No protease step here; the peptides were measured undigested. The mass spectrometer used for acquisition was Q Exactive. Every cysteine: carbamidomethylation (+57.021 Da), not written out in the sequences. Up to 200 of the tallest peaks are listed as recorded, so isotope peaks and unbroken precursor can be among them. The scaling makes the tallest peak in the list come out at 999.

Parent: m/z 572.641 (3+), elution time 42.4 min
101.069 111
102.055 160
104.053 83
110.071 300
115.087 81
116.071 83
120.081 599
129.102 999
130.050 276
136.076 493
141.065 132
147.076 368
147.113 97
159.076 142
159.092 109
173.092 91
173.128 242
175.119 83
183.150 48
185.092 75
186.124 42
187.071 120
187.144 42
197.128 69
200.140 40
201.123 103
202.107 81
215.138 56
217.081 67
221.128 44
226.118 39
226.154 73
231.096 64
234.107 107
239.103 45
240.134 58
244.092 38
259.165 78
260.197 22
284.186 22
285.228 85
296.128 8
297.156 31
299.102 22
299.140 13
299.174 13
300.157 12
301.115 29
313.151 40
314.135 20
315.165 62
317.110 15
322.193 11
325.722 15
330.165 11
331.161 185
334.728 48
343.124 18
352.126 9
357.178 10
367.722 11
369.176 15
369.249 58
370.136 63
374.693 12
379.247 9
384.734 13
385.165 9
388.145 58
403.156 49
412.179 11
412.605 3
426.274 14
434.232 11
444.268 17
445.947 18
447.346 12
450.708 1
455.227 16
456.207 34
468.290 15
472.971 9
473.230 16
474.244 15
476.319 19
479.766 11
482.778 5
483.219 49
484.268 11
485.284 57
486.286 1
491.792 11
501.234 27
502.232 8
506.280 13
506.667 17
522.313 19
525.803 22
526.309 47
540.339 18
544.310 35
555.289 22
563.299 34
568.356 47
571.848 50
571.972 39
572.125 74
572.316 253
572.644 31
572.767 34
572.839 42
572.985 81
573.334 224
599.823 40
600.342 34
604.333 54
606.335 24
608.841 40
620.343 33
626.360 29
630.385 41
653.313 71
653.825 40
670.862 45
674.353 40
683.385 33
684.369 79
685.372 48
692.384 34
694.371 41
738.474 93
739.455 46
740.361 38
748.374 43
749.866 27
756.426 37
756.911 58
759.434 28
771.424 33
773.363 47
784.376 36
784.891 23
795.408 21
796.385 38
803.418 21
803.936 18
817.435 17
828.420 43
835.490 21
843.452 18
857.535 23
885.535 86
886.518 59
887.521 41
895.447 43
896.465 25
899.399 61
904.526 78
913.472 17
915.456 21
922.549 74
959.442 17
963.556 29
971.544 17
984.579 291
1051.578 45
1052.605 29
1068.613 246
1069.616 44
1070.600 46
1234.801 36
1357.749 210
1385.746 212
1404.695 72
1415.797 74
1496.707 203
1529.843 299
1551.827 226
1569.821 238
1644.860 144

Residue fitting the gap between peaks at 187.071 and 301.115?
Delta = 114.044; match: asparagine (N) (residue mass 114.043).

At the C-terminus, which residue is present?
Glutamine, Q.

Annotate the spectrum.
147.076 [y1 +Q] | 234.107 [y2 +S] | 331.161 [y3 +P] | 1068.613 [y10] | 1415.797 [y13 +SIF] | 1529.843 [y14 +N] | 1644.860 [y15 +D] | 187.071 [b2 +AD] | 301.115 [b3 +N] | 388.145 [b4 +S] | 501.234 [b5 +I] | 1385.746 [b13] | 1569.821 [b15 +PS] | 130.050 [y1-NH3] | 217.081 [y2-NH3] | 313.151 [y3-H2O] | 314.135 [y3-NH3] | 1051.578 [y10-NH3] | 525.803 [y10-H2O++] | 599.823 [y11-NH3++] | 756.426 [y14-H2O++] | 756.911 [y14-NH3++] | 370.136 [b4-H2O] | 483.219 [b5-H2O] | 606.335 [b11-H2O++] | 684.369 [b13-H2O++] | 1551.827 [b15-H2O] | 159.076 [a2] | 1357.749 [a13] | 297.156 [int NSI-H2O] | 315.165 [int NSI] | 317.110 [int DNS] | 101.069 [immonium Q] | 120.081 [immonium F] | 1069.616 [y10 13C]

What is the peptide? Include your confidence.
#1 ADNSIFPKVRTGVPSQ (0.99)

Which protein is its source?
Mucin-13 (Muc13, P19467), residues 542 to 557.

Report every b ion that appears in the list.
b2, b3, b4, b5, b13 and b15.